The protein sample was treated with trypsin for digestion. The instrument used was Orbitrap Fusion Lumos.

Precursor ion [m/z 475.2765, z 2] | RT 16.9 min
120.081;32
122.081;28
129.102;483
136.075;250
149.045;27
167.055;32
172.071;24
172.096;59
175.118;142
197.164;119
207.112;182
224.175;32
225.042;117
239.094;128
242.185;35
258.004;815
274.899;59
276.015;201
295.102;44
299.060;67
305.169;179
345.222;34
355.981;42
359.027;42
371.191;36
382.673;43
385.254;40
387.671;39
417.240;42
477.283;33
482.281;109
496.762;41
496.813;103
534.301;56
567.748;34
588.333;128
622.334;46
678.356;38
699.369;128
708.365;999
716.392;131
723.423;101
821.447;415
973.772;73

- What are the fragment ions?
  136.08 -> imm(Y); 175.12 -> y1; 224.18 -> b2-H2O; 242.19 -> b2; 534.30 -> y4; 708.37 -> y6; 821.45 -> y7

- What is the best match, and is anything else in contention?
  KISSPYVR
Confidence in the match: 98%

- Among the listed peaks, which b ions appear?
  b2.